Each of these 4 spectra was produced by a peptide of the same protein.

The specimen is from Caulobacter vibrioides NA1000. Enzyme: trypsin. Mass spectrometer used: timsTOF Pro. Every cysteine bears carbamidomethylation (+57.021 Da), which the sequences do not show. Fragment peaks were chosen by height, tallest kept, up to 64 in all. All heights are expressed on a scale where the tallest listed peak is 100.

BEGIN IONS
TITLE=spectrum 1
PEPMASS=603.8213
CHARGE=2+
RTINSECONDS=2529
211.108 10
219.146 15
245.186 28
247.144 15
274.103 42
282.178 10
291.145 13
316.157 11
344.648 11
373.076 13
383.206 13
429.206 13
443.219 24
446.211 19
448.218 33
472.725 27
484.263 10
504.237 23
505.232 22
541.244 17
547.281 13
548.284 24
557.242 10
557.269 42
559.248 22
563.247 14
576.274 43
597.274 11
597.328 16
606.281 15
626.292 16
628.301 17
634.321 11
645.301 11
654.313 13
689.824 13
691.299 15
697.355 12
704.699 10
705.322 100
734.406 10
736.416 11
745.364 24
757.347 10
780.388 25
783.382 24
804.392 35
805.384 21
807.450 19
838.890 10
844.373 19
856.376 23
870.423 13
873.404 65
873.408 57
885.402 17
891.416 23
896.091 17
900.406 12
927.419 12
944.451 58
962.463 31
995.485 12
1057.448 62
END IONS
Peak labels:
y2+: 245.19
b4+: 448.22
b5+: 505.23
a6+: 548.28
b6-NH3+: 559.25
b6+: 576.27
b7+: 705.32
b8+: 804.39
b9-H2O+: 873.41
b9+: 891.42
b10-H2O+: 944.45
b10+: 962.46
Top candidate: FTQAGAEVSALL
Match confidence: almost certain
Not ruled out: -

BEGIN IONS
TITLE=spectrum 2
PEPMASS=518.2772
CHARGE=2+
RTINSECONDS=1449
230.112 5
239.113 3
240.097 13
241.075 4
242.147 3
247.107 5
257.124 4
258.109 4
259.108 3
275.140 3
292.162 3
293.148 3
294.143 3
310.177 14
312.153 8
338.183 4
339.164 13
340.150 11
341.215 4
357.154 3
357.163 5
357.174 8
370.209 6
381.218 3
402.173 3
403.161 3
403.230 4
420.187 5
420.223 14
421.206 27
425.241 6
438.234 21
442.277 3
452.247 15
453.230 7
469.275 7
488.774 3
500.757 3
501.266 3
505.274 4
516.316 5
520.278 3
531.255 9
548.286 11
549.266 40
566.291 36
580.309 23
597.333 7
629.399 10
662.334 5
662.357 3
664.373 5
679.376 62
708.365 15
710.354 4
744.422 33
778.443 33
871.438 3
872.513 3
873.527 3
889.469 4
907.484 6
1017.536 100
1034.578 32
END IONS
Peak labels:
a2+: 230.11
b2-H2O+: 240.10
internal LQ: 242.15
internal QQ: 257.12
b2+: 258.11
y4-NH3++: 275.14
y2-H2O+: 292.16
y2-NH3+: 293.15
y2+: 310.18
b3-H2O+: 339.16
b3-NH3+: 340.15
internal VLQ: 341.22
b3+: 357.17
internal LQQ: 370.21
internal QQY: 420.19
y3-H2O+: 420.22
y3-NH3+: 421.21
y3+: 438.23
b4-H2O+: 452.25
b4-NH3+: 453.23
internal VLQQ: 469.28
y4-NH3+: 549.27
y4+: 566.29
b5-H2O+: 580.31
y5+: 679.38
b6-H2O+: 708.37
y6+: 778.44
b7-H2O+: 871.44
y7-H2O+: 889.47
y7+: 907.48
Top candidate: QEVLQQYK
Match confidence: almost certain
Not ruled out: -

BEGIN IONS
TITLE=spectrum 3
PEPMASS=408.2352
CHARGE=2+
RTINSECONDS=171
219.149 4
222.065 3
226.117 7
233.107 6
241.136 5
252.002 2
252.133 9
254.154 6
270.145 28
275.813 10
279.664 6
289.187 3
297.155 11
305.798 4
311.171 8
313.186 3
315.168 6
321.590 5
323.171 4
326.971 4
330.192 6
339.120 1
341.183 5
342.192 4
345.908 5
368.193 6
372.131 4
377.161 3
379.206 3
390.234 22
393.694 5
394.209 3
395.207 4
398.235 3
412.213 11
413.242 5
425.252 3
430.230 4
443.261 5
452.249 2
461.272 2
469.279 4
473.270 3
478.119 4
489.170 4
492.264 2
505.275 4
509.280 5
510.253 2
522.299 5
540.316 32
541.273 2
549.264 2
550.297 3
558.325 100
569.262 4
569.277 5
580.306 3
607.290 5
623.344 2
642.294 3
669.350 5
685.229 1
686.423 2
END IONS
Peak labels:
internal PAT-H2O: 252.13
internal PAT: 270.15
y6++: 279.66
y3+: 289.19
internal ATAA: 315.17
internal PATA: 341.18
y4+: 390.23
y5-H2O+: 443.26
y5+: 461.27
b5-H2O+: 509.28
b5-NH3+: 510.25
y6-H2O+: 540.32
y6+: 558.33
b6-H2O+: 580.31
b7+: 669.35
y7+: 686.42
Top candidate: EKPATAAK
Match confidence: almost certain
Not ruled out: -

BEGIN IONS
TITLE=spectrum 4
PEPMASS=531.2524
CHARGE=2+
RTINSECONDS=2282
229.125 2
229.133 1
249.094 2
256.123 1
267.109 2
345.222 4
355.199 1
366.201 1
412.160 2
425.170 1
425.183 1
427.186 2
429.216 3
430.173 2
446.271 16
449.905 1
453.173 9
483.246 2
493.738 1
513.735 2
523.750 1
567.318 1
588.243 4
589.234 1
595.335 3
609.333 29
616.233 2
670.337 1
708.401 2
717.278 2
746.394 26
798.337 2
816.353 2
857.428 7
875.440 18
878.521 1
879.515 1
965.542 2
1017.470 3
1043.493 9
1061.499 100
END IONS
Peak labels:
y2-NH3+: 229.13
internal EH: 267.11
y3+: 345.22
internal EHY-H2O: 412.16
y7-H2O++: 429.22
internal EHY: 430.17
y4+: 446.27
b4+: 453.17
y8-H2O++: 493.74
a5+: 588.24
y5+: 609.33
b5+: 616.23
b6+: 717.28
y6+: 746.39
b7-H2O+: 798.34
b7+: 816.35
y7-H2O+: 857.43
y7+: 875.44
precursor+: 1061.50
Top candidate: GEEHYTVAR
Match confidence: almost certain
Not ruled out: -

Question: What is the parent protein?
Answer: ATP synthase subunit beta (atpD, Q9A2V9).

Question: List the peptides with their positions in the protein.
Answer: EKPATAAK (7-14), FTQAGAEVSALL (323-334), GEEHYTVAR (426-434), QEVLQQYK (437-444).

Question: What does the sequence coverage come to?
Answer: Covered residues: 37/539 (7%).